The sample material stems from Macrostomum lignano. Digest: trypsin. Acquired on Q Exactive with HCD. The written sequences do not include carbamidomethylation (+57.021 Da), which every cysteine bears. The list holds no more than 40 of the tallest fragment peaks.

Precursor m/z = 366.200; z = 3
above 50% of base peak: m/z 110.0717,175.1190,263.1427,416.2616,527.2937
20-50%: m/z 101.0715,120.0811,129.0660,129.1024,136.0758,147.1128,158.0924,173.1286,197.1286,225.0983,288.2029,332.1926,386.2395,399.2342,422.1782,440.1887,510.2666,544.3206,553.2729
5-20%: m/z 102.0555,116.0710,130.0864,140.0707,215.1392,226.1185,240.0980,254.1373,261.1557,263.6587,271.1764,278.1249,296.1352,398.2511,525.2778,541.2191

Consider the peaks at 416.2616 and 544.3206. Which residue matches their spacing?
Difference 128.0590, in line with glutamine (Q) (residue mass 128.0586).

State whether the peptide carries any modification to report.
The answer is no.

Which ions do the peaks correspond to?
Imm-Q (101.07), Imm-H (110.07), y1-NH3 (158.09), y1 (175.12), SH internal (225.10), y2-NH3 (271.18), b3-H2O (278.12), y2 (288.20), b3 (296.14), y3-H2O (398.25), y3-NH3 (399.23), y3 (416.26), b5-H2O (422.18), b5 (440.19), a6 (525.28), y4-NH3 (527.29), y4 (544.32), b6 (553.27)

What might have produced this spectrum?
ASHSGIQQIR, 99%